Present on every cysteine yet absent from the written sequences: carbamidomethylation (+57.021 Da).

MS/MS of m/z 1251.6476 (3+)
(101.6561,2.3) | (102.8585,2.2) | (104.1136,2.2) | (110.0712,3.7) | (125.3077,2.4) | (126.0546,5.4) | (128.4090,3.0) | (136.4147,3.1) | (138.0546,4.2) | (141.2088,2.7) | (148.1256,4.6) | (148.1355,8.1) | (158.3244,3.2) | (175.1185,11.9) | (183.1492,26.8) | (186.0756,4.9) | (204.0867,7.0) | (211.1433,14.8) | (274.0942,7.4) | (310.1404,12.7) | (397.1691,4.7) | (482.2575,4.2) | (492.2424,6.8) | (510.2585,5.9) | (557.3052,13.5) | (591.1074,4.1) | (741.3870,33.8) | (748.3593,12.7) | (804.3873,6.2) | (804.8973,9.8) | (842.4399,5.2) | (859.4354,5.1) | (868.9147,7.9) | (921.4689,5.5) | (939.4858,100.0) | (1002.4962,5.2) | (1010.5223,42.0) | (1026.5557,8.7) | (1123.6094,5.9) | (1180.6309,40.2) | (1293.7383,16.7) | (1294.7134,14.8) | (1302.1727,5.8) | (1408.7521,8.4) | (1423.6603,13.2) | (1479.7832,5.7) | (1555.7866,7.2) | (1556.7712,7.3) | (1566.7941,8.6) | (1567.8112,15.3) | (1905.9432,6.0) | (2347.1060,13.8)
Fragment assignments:
mz,ion
175.1185,y1 +R
557.3052,y5
741.3870,y7 +PS
842.4399,y8 +T
939.4858,y9 +P
1010.5223,y10 +A
1123.6094,y11 +L
1180.6309,y12 +G
1293.7383,y13 +L
1408.7521,y14 +D
1479.7832,y15 +A
1566.7941,y16 +S
211.1433,b2 +LP
510.2585,b5 +PDS
804.3873,b15(2+)
1905.9432,b18 +LQG
921.4689,y9-H2O
1556.7712,y31-H2O(2+)
492.2424,b5-H2O
183.1492,a2
482.2575,a5
310.1404,internal-PPD
397.1691,internal-PPDS
110.0712,immonium H
Peptide: LPPDSLGSFQQQHTALQGPLASADLGLAPTPSPGLDR (highly likely, 90%)
Calculated monoisotopic mass: 3751.9170 Da | Precursor error: +1.1 ppm | Explained intensity: 68% | Cleavages seen: 16 of 36 | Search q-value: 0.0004

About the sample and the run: The proteins had been digested by trypsin. Spectra were acquired on Orbitrap Fusion Lumos.